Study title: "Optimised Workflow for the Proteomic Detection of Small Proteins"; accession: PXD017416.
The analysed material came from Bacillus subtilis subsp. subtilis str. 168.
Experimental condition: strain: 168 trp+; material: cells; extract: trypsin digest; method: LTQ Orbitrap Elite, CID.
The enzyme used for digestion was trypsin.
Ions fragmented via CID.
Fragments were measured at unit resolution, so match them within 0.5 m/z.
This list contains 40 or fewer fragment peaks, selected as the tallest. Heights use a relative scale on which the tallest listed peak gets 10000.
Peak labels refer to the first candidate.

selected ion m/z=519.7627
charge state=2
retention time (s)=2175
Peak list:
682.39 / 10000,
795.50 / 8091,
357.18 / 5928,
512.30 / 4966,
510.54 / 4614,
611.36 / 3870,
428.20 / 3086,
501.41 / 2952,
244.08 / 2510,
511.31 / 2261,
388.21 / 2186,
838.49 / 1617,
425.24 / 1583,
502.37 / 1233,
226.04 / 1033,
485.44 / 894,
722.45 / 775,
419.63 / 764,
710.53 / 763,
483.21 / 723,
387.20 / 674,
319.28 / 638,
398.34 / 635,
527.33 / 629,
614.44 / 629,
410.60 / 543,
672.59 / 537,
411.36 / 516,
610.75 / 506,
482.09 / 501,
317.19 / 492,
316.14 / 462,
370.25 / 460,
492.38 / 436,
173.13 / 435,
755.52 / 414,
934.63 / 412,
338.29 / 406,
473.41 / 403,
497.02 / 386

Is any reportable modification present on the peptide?
No, none to report.

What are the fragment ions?
338.29 = y2; 425.24 = y3; 512.30 = y4; 611.36 = y5; 682.39 = y6; 795.50 = y7; 398.34 = y7^2+; 244.08 = b2; 357.18 = b3; 428.20 = b4; 527.33 = b5; 614.44 = b6; 226.04 = b2-H2O; 510.54 = prec-H2O^2+

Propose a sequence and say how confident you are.
NEIAVSSYR [firm]